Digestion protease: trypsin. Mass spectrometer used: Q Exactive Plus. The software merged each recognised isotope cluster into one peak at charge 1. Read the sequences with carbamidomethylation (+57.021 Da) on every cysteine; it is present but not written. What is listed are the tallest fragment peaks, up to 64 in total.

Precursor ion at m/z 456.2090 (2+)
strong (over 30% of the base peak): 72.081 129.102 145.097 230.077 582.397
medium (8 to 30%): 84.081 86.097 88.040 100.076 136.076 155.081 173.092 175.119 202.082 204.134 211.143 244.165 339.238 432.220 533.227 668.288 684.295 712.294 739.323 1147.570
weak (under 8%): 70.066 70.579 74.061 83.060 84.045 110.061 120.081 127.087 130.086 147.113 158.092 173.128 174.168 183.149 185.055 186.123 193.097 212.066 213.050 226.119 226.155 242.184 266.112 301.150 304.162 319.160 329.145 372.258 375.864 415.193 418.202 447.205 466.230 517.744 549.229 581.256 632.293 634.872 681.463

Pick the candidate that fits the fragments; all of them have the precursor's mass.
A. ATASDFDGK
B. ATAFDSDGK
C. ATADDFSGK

A fits best. Matched b and y ions: 8 for A, 6 for B and 5 for C.

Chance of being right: 0.99
Labelled peaks:
  147.113 y1
  204.134 y2
  319.160 y3
  466.230 y4
  581.256 y5
  668.288 y6
  739.323 y7
  173.092 b2
  129.102 y1-H2O
  130.086 y1-NH3
  186.123 y2-H2O
  301.150 y3-H2O
  155.081 b2-H2O
  226.119 b3-H2O
  145.097 a2
  447.205 precursor-H2O^2
  74.061 T immonium
  84.081 K-NH3 immonium
  88.040 D immonium
  120.081 F immonium